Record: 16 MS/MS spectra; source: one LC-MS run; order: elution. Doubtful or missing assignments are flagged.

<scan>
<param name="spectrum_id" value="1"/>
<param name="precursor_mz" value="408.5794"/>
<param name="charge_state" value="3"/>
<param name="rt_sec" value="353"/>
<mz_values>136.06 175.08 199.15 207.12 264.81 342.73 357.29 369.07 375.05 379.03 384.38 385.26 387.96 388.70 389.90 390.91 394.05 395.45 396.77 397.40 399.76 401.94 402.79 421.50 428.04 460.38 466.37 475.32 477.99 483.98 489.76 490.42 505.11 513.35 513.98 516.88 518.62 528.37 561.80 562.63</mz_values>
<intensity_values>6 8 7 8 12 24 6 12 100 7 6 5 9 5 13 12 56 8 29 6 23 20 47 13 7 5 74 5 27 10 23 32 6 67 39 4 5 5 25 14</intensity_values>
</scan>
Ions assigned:
  175.08 y_1
  528.37 y_4
  264.81 y_4^2
  357.29 y_6^2
  421.50 y_7^2
  477.99 y_8^2
  513.35 y_9^2
  342.73 y_9^3
  561.80 y_10^2
  375.05 y_10^3
  199.15 b_2
  397.40 b_8^2
  402.79 p-H2O^3
Possible identities: {"TPALKANPQKR": 0.99}
Theoretical neutral mass: 1222.7146 Da
Bonds covered: 8 of 10
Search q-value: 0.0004
Taxon: Eubacterium maltosivorans
Stretches of unproven order: A6-N7, Q9-K10

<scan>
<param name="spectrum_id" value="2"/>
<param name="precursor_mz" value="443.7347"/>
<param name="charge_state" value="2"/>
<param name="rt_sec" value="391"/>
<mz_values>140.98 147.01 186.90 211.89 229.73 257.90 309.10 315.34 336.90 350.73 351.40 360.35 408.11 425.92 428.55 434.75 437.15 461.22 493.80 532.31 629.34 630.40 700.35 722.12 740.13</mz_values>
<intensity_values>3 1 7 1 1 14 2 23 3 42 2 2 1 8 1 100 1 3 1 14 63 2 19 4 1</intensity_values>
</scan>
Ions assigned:
  147.01 y_1
  461.22 y_4
  532.31 y_5
  629.34 y_6
  315.34 y_6^2
  700.35 y_7
  350.73 y_7^2
  186.90 b_2
  257.90 b_3
  425.92 b_5
  336.90 b_4-H2O
  722.12 b_8-H2O
  434.75 p-H2O^2
  630.40 y_6 iso1
Possible identities: {"ADAPATNVK": 0.99}
Theoretical neutral mass: 885.4556 Da
Bonds covered: 5 of 8
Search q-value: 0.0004
Taxon: Eubacterium maltosivorans
Stretches of unproven order: A1-D2, T6-V8

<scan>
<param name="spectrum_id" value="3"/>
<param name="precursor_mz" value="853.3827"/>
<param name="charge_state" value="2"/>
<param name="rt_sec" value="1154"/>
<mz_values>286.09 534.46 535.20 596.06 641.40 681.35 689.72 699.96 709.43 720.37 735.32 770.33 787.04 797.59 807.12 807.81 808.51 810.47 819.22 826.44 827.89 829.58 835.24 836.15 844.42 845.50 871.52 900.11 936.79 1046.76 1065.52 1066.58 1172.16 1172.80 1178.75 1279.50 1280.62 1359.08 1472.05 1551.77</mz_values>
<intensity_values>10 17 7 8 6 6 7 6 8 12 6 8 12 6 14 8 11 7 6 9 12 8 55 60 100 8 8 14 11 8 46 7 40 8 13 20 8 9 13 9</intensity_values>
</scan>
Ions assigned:
  534.46 y_5
  720.37 y_7
  807.12 y_8
  1065.52 y_10
  1178.75 y_11
  1279.50 y_12
  641.40 b_6
  770.33 b_7
  1172.16 b_11
  699.96 y_13-H2O^2
  787.04 y_15-H2O^2
  844.42 p-H2O^2
  1066.58 y_10 iso1
  1280.62 y_12 iso1
Possible identities: {"DSSHTIEESADSVNSK": 0.90}
Theoretical neutral mass: 1704.7439 Da
Bonds covered: 7 of 15
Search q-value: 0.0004
Taxon: Eubacterium maltosivorans
Stretches of unproven order: D1-H4, A10-D11, S12-K16

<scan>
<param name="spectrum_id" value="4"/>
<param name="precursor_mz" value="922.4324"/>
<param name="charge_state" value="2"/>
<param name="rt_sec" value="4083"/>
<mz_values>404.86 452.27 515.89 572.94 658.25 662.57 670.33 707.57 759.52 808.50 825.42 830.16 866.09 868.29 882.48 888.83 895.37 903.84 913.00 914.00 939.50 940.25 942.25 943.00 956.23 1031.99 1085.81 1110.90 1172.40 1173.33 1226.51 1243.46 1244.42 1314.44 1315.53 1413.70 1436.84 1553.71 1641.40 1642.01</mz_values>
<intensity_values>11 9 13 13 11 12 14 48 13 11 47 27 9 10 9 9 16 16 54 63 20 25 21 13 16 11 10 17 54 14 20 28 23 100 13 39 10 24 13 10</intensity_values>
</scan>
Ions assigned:
  825.42 y_7
  956.23 y_8
  1172.40 y_10
  1243.46 y_11
  1314.44 y_12
  658.25 y_12^2
  1413.70 y_13
  707.57 y_13^2
  830.16 y_15^2
  866.09 y_16^2
  759.52 b_8
  1553.71 b_14
  1226.51 y_11-NH3
  913.00 p-H2O^2
  1173.33 y_10 iso1
  1244.42 y_11 iso1
  1315.53 y_12 iso1
Possible identities: {"LAMDVAASEMYNKESGK": 0.99}
Theoretical neutral mass: 1842.8492 Da
Bonds covered: 10 of 16
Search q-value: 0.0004
Taxon: Eubacterium maltosivorans
Stretches of unproven order: M3-D4, Y11-E14, S15-K17

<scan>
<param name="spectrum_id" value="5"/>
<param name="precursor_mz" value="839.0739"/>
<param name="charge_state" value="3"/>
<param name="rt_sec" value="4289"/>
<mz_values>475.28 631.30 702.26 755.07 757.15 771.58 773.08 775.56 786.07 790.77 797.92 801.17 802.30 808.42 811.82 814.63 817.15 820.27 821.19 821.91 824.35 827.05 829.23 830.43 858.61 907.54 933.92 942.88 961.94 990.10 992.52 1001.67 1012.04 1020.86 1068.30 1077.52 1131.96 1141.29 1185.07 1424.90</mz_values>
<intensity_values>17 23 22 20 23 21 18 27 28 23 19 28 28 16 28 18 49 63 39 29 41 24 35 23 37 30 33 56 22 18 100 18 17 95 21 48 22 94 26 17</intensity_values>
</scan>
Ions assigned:
  475.28 y_4
  631.30 y_6
  858.61 y_9
  757.15 b_15^2
  829.23 b_17^2
  907.54 b_19^2
  942.88 b_20^2
  992.52 b_21^2
  1020.86 b_22^2
  1077.52 b_23^2
  1141.29 b_24^2
  1185.07 b_25^2
  820.27 b_17-H2O^2
  933.92 b_20-H2O^2
  1012.04 b_22-H2O^2
  702.26 y_7 or y_15^2
  786.07 b_16^2 or y_17-H2O^2
Possible identities: {"SSDVAVC(pam)GHDAAELSGSGVAVGLQSK": 0.90}
Theoretical neutral mass: 2514.2020 Da
Bonds covered: 9 of 25
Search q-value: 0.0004
Taxon: Eubacterium maltosivorans
Stretches of unproven order: S1-S15, G16-S17, G18-V19

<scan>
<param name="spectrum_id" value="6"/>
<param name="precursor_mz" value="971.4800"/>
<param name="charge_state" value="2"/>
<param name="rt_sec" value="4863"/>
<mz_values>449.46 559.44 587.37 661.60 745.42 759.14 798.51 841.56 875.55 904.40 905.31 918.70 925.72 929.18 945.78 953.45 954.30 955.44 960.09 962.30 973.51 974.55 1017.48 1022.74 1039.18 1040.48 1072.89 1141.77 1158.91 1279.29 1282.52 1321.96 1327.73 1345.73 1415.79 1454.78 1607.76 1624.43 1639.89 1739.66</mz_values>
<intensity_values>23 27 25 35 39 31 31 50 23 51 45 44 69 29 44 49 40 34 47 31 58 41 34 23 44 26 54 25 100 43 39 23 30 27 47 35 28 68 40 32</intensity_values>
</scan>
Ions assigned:
  1415.79 y_14
  798.51 b_8
  1282.52 b_12
  1327.73 y_13-NH3
  962.30 p-H2O^2
Possible identities: {"NGIELAAEQINENGGIDGK": 0.60}

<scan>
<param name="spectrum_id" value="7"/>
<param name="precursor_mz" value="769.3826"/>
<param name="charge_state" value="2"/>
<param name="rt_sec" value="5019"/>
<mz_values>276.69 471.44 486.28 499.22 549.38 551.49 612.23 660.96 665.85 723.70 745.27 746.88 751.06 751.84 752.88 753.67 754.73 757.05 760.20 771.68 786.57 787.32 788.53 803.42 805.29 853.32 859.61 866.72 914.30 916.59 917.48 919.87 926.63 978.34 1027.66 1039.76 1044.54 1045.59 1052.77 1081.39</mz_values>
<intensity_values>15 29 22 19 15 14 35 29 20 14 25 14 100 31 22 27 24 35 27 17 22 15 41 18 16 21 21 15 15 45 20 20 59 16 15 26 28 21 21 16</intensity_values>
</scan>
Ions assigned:
  551.49 y_4
  926.63 y_7
  1039.76 y_8
  499.22 b_6
  612.23 b_7
Possible identities: {"AADVAALPYDVYNR": 0.90}
Theoretical neutral mass: 1536.7573 Da
Bonds covered: 3 of 13
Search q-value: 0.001
Taxon: Eubacterium maltosivorans
Stretches of unproven order: A1-A6, P8-D10, V11-R14

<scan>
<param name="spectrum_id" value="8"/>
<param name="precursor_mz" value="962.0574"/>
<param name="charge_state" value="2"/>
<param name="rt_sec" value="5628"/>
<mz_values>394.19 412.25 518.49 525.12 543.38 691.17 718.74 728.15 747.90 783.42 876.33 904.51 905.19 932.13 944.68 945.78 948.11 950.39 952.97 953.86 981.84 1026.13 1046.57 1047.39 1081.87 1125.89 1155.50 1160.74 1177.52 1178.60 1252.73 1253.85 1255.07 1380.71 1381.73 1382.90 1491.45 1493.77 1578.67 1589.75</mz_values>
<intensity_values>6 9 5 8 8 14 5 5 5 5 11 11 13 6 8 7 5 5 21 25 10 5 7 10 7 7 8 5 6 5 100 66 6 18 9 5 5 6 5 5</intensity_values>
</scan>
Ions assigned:
  1155.50 y_10
  1252.73 y_11
  1380.71 y_12
  691.17 y_12^2
  1493.77 y_13
  904.51 y_17^2
  543.38 b_6
  412.25 b_5-H2O
  525.12 b_6-H2O
  952.97 p-H2O^2
  953.86 p-NH3^2
  1253.85 y_11 iso1
  1381.73 y_12 iso1
Possible identities: {"DAATALKPGQILLLQNTR": 0.90}
Theoretical neutral mass: 1922.0949 Da
Bonds covered: 5 of 17
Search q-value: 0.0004
Taxon: Eubacterium maltosivorans
Stretches of unproven order: A2-A5, G9-R18

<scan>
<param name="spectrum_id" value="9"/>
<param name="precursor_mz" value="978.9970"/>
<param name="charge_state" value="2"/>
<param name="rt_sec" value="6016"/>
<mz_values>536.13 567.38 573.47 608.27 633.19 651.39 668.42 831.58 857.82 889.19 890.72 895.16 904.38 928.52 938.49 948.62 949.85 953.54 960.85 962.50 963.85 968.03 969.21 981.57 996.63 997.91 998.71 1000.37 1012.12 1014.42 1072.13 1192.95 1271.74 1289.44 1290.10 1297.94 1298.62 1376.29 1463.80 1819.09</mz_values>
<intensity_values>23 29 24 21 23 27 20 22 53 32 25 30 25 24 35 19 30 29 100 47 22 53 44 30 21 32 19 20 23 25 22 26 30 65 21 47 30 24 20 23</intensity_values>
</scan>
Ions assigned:
  573.47 y_5
  857.82 y_8
  1192.95 y_11
  1290.10 y_12
  1463.80 y_14
  668.42 b_6
  1271.74 b_12
  651.39 b_6-NH3
  928.52 b_8 or y_9
Possible identities: {"TFNMSSPYTANGIVIVSR": 0.90}
Theoretical neutral mass: 1955.9775 Da
Bonds covered: 6 of 17
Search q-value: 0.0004
Taxon: Eubacterium maltosivorans
Stretches of unproven order: T1-M4, Y8-A10, N11-G12, V14-R18

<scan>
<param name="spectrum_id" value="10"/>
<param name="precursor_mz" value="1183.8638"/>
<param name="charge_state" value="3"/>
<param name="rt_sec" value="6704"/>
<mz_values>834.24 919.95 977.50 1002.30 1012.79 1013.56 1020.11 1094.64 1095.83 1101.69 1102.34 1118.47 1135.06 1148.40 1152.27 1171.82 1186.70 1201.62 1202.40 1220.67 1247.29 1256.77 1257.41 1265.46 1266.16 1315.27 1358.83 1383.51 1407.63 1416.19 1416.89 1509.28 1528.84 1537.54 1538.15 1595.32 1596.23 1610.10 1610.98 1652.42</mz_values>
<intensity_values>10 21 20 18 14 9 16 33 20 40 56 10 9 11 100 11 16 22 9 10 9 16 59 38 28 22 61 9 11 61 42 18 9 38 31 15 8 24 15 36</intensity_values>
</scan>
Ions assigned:
  1220.67 y_11
  1383.51 y_12
  919.95 y_17^2
  977.50 y_18^2
  1012.79 y_19^2
  1094.64 y_20^2
  1152.27 y_21^2
  1201.62 y_22^2
  1315.27 y_24^2
  1358.83 y_25^2
  1416.19 y_26^2
  1509.28 y_27^2
  1537.54 y_28^2
  1595.32 y_29^2
  1652.42 y_31^2
  1135.06 y_32^3
  834.24 b_8
  1148.40 b_11
  1020.11 b_20^2
  1610.10 b_30^2
  1256.77 y_23-H2O^2
  1528.84 y_28-H2O^2
  1002.30 y_9 or b_10-H2O
  1265.46 y_23^2 or b_24-H2O^2
Possible identities: {"FVGGDGWDSVQVDYADAAQGQYFANHYAADSPK": 0.99}
Theoretical neutral mass: 3548.5545 Da
Bonds covered: 18 of 32
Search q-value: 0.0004
Taxon: Eubacterium maltosivorans
Stretches of unproven order: V10-Q11, A17-G20, F23-D30, S31-K33

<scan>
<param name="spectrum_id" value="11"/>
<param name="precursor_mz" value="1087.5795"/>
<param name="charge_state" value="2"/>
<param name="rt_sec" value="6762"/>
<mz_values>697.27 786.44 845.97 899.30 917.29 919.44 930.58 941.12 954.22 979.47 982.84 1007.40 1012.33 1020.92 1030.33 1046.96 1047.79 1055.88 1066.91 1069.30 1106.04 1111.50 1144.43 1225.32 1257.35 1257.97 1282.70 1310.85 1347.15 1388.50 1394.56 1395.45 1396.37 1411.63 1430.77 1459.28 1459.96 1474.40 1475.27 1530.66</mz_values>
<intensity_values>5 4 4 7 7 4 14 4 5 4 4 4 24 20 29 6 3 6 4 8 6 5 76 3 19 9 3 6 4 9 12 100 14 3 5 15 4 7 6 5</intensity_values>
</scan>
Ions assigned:
  919.44 y_9
  1144.43 y_11
  1257.35 y_12
  1388.50 y_13
  917.29 b_10
  1030.33 b_11
  697.27 b_8-H2O
  899.30 b_10-H2O
  1012.33 b_11-H2O
Possible identities: {"LASGEGSIAMLPQPFATATLAK": 0.90}
Theoretical neutral mass: 2173.1453 Da
Bonds covered: 4 of 21
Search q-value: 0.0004
Taxon: Eubacterium maltosivorans
Stretches of unproven order: L1-A9, P12-Q13, P14-K22

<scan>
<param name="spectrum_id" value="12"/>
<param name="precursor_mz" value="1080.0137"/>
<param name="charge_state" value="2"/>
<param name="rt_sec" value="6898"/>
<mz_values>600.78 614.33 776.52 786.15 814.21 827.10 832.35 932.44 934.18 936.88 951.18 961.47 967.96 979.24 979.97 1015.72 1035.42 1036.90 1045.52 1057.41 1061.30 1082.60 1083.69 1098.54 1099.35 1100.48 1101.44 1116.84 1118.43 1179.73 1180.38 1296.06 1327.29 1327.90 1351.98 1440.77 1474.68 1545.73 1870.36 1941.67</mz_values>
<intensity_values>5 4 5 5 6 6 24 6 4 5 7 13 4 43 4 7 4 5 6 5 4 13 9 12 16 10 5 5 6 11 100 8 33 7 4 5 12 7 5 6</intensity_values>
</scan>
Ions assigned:
  1180.38 y_11
  1327.29 y_12
  1474.68 y_13
  1545.73 y_14
  614.33 b_7
  832.35 b_9
  979.24 b_10
  1941.67 b_19
  814.21 b_9-H2O
  961.47 b_10-H2O
Possible identities: {"GAVLASDAFFPFDDC(pam)ATAAAK": 0.90}
Theoretical neutral mass: 2158.0041 Da
Bonds covered: 5 of 20
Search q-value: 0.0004
Taxon: Eubacterium maltosivorans
Stretches of unproven order: G1-D7, P11-A19, A20-K21

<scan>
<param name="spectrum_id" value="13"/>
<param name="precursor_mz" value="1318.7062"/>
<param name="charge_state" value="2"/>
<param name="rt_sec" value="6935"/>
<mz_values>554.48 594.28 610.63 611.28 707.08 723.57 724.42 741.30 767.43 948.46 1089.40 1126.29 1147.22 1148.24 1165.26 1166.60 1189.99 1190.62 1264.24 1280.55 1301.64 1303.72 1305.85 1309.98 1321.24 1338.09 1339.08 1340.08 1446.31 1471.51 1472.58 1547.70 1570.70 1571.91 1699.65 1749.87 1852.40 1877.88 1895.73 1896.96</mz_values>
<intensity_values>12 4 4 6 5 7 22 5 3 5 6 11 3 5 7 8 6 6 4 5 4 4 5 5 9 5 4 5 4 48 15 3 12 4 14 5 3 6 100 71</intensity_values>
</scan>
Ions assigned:
  1089.40 y_10
  1190.62 y_11
  1303.72 y_12
  1471.51 y_14
  1570.70 y_15
  1699.65 y_16
  1895.73 y_18
  948.46 y_18^2
  1126.29 y_22^2
  741.30 b_8
  1165.26 b_12
  1547.70 b_16
  1877.88 y_18-H2O
  1166.60 y_23-H2O^2
  611.28 b_7-NH3
  724.42 b_8-NH3
  1147.22 b_12-H2O
  1148.24 b_12-NH3
  1472.58 y_14 iso1
Possible identities: {"QSAVNAGIPVEVPALTLNNLC(pam)GSGLK": 0.90}
Theoretical neutral mass: 2635.4003 Da
Bonds covered: 8 of 25
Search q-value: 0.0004
Taxon: Eubacterium maltosivorans
Stretches of unproven order: Q1-V4, N5-I8, P9-V10, P13-A14, L17-K26

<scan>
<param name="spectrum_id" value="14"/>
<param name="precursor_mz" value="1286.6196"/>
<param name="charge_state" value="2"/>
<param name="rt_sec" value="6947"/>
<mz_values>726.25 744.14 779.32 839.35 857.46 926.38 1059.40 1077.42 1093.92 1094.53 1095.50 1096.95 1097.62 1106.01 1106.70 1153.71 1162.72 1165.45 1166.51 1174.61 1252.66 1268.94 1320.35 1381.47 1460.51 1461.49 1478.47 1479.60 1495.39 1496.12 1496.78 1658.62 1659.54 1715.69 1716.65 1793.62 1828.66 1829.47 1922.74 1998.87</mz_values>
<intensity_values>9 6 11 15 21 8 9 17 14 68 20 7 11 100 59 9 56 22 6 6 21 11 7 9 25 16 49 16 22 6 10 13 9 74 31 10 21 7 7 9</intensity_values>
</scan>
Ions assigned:
  779.32 y_6
  926.38 y_7
  1094.53 y_9
  1165.45 y_10
  1252.66 y_11
  1381.47 y_12
  1495.39 y_13
  1658.62 y_14
  1715.69 y_15
  1828.66 y_16
  1998.87 y_18
  1106.01 y_20^2
  1162.72 y_21^2
  744.14 b_7
  857.46 b_8
  1077.42 b_10
  1320.35 b_12
  1478.47 b_14
  1793.62 b_17
  1922.74 b_18
  1096.95 y_20-H2O^2
  1153.71 y_21-H2O^2
  726.25 b_7-H2O
  839.35 b_8-H2O
  1059.40 b_10-H2O
  1174.61 b_11-NH3
  1460.51 b_14-H2O
  1095.50 y_9 iso1
  1166.51 y_10 iso1
  1461.49 b_14-H2O iso1
  1479.60 b_14 iso1
  1659.54 y_14 iso1
  1716.65 y_15 iso1
  1829.47 y_16 iso1
Possible identities: {"TFLPDGLIGYNESAPAFEYNPEK": 0.99}
Theoretical neutral mass: 2571.2169 Da
Bonds covered: 14 of 22
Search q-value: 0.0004
Taxon: Eubacterium maltosivorans
Stretches of unproven order: T1-F2, P4-D5, G6-L7, P15-A16, Y19-K23

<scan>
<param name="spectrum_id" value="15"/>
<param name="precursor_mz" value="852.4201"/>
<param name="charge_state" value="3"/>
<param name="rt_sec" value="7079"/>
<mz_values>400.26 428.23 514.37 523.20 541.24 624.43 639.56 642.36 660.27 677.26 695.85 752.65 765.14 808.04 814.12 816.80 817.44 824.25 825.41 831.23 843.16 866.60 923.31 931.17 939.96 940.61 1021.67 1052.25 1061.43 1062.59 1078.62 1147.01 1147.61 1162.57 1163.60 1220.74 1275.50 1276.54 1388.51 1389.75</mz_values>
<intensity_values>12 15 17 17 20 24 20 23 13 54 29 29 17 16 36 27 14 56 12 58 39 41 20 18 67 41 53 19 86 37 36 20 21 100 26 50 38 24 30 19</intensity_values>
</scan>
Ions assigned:
  400.26 y_3
  514.37 y_4
  677.26 y_5
  824.25 y_6
  923.31 y_7
  1052.25 y_8
  639.56 b_14^2
  695.85 b_15^2
  752.65 b_16^2
  816.80 b_17^2
  866.60 b_18^2
  939.96 b_19^2
  1021.67 b_20^2
  1078.62 b_21^2
  1147.01 b_22^2
  765.14 b_22^3
  1220.74 b_23^2
  814.12 b_23^3
  660.27 y_5-NH3
  808.04 b_17-H2O^2
  931.17 b_19-H2O^2
  825.41 y_6 iso1
Possible identities: {"AIGHLDPGAASSAEILEVFYNHM(ox)P": 0.90}
Theoretical neutral mass: 2554.2162 Da
Bonds covered: 10 of 23
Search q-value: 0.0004
Taxon: Eubacterium maltosivorans
Stretches of unproven order: A1-E14

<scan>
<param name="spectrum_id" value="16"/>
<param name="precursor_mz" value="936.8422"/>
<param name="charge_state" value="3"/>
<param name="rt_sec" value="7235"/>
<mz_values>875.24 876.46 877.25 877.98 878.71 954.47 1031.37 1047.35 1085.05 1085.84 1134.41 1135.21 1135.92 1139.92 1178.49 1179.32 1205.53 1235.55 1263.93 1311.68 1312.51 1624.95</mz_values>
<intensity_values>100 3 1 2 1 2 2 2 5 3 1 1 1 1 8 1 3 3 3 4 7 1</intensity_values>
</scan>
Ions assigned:
  1085.05 y_20^2
  1178.49 y_22^2
  1311.68 y_25^2
  875.24 y_25^3
  877.98 y_16-H2O^2
Possible identities: {"SVPGISVPDALIERLTEAEDKAAEGIK": 0.60}

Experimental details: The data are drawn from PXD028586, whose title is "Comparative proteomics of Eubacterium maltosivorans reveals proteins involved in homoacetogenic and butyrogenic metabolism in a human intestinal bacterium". Derived from Eubacterium maltosivorans. Proteins were digested with trypsin. Tandem mass spectra were obtained on LTQ Orbitrap by means of CID fragmentation. Fragment m/z values are accurate only to about 0.5.